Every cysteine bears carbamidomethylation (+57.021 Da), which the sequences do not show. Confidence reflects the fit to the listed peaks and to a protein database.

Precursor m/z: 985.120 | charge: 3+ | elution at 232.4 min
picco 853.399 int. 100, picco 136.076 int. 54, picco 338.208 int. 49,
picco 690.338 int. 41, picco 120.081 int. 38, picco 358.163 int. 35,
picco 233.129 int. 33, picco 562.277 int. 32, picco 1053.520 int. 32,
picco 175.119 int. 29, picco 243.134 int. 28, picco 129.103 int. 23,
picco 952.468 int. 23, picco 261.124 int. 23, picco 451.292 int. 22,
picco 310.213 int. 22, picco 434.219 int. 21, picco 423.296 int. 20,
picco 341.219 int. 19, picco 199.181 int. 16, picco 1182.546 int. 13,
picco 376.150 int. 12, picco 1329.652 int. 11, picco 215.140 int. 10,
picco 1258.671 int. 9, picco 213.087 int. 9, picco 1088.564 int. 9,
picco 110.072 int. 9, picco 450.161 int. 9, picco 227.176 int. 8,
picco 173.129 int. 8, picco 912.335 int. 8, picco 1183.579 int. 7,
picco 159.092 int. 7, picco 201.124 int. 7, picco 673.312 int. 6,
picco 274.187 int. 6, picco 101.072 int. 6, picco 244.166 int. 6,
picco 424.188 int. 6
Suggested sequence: QLIIEDPYYGNDSDFETVYQQCVR selected as M+1
ID confidence: 80%
Other possibilities: Q[+0.9840]LIIEDPYYGNDSDFETVYQQCVR - 10%
Species: Homo sapiens
Measured neutral mass: 2952.338 Da (M+1 peak)
Peak identities for the leading candidate:
853.40: y6
136.08: imm. Y
338.21: b3-NH3
690.34: y5
120.08: imm. F
358.16: int(IED)
233.13: int(PY-CO)
562.28: y4
1053.52: y8
175.12: y1
243.13: int(IE)
952.47: y7
261.12: int(PY)
451.29: b4-NH3
434.22: y3
199.18: int(LI-CO)
376.15: int(DPY)
215.14: int(IE-CO)
213.09: int(DP)
450.16: int(YGND)
227.18: int(LI)
173.13: int(TV-CO)
201.12: int(TV)
673.31: y5-NH3
274.19: y2
101.07: a1
424.19: int(PYY)

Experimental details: The material is from Homo sapiens. Experimental condition: material: primary fibroblasts; treatment: interleukin 1-beta; extract: cytoplasmic fraction; method: Q Exactive, data-dependent, label-free. For digestion, trypsin was used. How were the ions fragmented? By HCD.